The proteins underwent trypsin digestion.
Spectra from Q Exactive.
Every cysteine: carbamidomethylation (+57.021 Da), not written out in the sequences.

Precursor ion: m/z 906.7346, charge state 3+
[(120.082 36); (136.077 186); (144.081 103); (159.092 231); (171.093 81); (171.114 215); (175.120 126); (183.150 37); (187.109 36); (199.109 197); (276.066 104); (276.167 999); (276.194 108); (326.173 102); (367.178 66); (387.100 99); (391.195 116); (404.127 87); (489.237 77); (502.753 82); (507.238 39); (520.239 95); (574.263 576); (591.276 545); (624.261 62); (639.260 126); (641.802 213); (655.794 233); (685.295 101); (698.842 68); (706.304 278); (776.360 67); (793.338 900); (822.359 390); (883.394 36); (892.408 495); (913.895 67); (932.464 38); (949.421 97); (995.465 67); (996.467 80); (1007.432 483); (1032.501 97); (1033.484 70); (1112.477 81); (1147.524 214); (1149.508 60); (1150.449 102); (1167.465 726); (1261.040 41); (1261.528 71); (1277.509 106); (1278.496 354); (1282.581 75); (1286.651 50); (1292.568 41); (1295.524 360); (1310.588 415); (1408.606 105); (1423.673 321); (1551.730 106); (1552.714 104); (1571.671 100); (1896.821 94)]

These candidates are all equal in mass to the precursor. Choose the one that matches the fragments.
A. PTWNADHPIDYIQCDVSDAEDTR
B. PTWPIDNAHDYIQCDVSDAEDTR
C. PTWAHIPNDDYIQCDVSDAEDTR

A
b and y ion matches: 25 for A, 23 for B and 23 for C.

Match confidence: high, 99%
Labelled peaks:
* 175.120 = y1
* 276.167 = y2
* 391.195 = y3
* 520.239 = y4
* 591.276 = y5
* 706.304 = y6
* 793.338 = y7
* 892.408 = y8
* 1007.432 = y9
* 1167.465 = y10
* 1295.524 = y11
* 1408.606 = y12
* 1571.671 = y13
* 1896.821 = y16
* 199.109 = b2
* 685.295 = b6
* 822.359 = b7
* 1032.501 = b9
* 1147.524 = b10
* 574.263 = b10^2+
* 1310.588 = b11
* 655.794 = b11^2+
* 1423.673 = b12
* 1551.730 = b13
* 913.895 = b15^2+
* 1277.509 = y11-H2O
* 1278.496 = y11-NH3
* 639.260 = y11-H2O^2+
* 367.178 = b3-H2O
* 1292.568 = b11-H2O
* 171.114 = a2
* 187.109 = internal VS
* 276.066 = internal CD
* 326.173 = internal PID
* 404.127 = internal QCD
* 489.237 = internal PIDY
* 136.077 = immonium Y
* 159.092 = immonium W